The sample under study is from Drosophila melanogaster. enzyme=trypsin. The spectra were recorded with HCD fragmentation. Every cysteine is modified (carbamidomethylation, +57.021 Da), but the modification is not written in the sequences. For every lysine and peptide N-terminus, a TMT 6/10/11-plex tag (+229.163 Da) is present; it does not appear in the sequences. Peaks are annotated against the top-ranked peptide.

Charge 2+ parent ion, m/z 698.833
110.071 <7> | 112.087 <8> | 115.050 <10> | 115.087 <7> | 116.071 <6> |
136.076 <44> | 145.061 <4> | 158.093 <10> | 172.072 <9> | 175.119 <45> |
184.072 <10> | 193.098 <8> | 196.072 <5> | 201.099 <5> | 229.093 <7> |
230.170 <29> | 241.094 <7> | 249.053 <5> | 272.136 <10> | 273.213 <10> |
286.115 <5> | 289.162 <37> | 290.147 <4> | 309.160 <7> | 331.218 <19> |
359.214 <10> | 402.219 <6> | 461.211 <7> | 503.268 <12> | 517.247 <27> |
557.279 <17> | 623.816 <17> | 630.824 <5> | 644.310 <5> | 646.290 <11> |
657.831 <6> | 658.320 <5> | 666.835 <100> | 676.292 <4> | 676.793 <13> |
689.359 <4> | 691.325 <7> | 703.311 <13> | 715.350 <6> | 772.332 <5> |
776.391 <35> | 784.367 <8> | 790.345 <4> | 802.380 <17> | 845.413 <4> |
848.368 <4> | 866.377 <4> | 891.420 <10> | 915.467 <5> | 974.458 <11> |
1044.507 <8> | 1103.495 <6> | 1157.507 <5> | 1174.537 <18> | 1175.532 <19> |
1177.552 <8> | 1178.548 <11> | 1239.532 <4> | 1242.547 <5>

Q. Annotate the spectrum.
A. 175.119 y1 +R, 289.162 y2 +N, 689.359 y6, 776.391 y7 +S, 891.420 y8 +D, 359.214 b1 +E, 866.377 b6, 158.093 y1-NH3, 272.136 y2-NH3, 974.458 y9-CH4SO, 557.279 b3-CH4SO, 644.310 b4-CH4SO, 715.350 b5-CH4SO, 802.380 b6-CH4SO, 848.368 b6-H2O, 915.467 b7-CH4SO, 1044.507 b8-CH4SO, 331.218 a1, 666.835 precursor-CH4SO^2, 112.087 imm R-NH3, 230.170 whole tag

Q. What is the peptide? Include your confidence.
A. EM(+15.99)DSASIENR 99%

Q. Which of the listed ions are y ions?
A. y1, y2, y6, y7 and y8.

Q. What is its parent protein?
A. Mitochondrial import inner membrane translocase subunit TIM44 (CG11779-RA, H5V8E8), residues 220 to 229; it is shared, with other genes numbering 3.